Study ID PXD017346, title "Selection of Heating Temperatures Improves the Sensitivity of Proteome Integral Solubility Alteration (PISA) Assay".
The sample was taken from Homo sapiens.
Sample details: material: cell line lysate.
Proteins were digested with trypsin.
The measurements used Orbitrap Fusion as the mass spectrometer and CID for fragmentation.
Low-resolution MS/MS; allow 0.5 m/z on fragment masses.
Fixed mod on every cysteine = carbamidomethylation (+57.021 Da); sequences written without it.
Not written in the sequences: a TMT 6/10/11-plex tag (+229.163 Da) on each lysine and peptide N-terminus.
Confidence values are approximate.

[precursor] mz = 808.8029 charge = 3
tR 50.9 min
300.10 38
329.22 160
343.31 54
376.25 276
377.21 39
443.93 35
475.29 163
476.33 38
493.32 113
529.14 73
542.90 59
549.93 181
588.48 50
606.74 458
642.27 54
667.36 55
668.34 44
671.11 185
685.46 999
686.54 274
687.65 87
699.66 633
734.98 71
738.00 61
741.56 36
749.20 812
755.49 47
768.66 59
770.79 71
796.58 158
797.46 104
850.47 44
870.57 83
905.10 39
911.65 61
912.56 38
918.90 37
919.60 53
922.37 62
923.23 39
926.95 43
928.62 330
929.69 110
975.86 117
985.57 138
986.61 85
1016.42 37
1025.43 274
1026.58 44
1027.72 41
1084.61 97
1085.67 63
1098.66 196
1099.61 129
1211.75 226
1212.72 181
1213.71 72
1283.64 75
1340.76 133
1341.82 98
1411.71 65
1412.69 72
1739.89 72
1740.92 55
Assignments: no ion series assigned
First choice: unknown
Precursor neutral mass: 2423.387 Da